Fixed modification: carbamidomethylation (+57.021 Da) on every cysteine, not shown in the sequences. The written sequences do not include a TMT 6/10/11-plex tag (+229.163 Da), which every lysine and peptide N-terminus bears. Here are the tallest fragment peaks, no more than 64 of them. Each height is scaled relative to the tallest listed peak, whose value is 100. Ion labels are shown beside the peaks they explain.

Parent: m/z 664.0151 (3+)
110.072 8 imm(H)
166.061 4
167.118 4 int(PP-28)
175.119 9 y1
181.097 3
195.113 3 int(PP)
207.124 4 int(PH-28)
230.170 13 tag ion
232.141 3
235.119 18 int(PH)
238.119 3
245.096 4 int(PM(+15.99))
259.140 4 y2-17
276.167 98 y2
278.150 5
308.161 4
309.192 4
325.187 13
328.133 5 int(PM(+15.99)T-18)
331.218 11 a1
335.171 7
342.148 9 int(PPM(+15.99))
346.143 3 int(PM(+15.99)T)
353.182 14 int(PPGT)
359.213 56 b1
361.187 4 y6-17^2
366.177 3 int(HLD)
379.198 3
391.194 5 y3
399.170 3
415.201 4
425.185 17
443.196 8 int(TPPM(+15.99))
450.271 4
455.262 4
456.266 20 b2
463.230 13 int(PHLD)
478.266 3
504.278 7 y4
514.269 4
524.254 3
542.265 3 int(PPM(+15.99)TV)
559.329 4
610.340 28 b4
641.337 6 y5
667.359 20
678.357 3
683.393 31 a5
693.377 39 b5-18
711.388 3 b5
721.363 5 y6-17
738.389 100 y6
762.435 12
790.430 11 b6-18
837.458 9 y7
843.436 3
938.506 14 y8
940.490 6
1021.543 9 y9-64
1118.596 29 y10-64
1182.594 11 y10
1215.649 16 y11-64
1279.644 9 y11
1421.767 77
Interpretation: EPPGTPPM(+15.99)TVPHLDTR (99%)
Formula: C84[13C]4H141N22[15N]O27S
Calculated mass: 1989.0193 Da
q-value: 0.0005
From protein: Probable malate:quinone oxidoreductase 2 (mqo2, P65424)
Position in protein: 292-307
Order not shown by the fragments: P3-G4, P7-M8

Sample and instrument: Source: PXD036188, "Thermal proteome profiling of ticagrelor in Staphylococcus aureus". Taxon: Staphylococcus aureus. Recorded for this sample: tmt mix: ticagrelor doses and temperatures (2D thermal proteome profiling). Protease for the digest: trypsin. The instrument used was Q Exactive.